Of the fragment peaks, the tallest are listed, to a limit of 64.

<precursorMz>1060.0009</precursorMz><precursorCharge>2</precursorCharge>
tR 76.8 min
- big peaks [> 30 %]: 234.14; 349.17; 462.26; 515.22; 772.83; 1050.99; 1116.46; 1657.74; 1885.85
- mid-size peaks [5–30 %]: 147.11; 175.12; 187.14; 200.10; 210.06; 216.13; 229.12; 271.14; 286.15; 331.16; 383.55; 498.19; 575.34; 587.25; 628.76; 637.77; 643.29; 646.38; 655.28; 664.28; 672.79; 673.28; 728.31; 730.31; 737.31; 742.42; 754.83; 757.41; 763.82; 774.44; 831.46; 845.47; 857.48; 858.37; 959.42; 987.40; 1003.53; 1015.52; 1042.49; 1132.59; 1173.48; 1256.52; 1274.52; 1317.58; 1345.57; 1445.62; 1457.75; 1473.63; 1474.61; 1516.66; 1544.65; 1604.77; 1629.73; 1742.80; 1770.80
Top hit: REGGDGASGAEEGTAQALLDSK
ID confidence: 0.99
Formula: C84H139N27O37; Calculated mass: 2117.9825 Da; Error: +2.2 ppm; Matched intensity: 86%; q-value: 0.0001
Fragment assignments: 147.11 (y1), 234.14 (y2), 349.17 (y3), 462.26 (y4), 575.34 (y5), 646.38 (y6), 774.44 (y7), 845.47 (y8), 1003.53 (y10), 1132.59 (y11), 1604.77 (y17), 286.15 (b2), 515.22 (b5), 643.29 (b7), 730.31 (b8), 858.37 (b10), 987.40 (b11), 1116.46 (b12), 1173.48 (b13), 587.25 (b13++), 1274.52 (b14), 637.77 (b14++), 1345.57 (b15), 673.28 (b15++), 1473.63 (b16), 737.31 (b16++), 1544.65 (b17), 772.83 (b17++), 1657.74 (b18), 1770.80 (b19), 1885.85 (b20), 216.13 (y2-H2O), 331.16 (y3-H2O), 757.41 (y7-NH3), 498.19 (b5-NH3), 1256.52 (b14-H2O), 628.76 (b14-H2O++), 664.28 (b15-H2O++), 728.31 (b16-H2O++), 763.82 (b17-H2O++), 959.42 (a11), 1445.62 (a16), 1516.66 (a17), 1050.99 (precursor-H2O++), 200.10 (internal AQ), 229.12 (internal LD), 271.14 (internal AQA)

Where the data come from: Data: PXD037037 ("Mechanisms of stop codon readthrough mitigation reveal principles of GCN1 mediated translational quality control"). Species in the dataset: Caenorhabditis elegans and Homo sapiens. Peptides were produced with trypsin as the protease. Spectra from Q Exactive HF, fragmentation method HCD.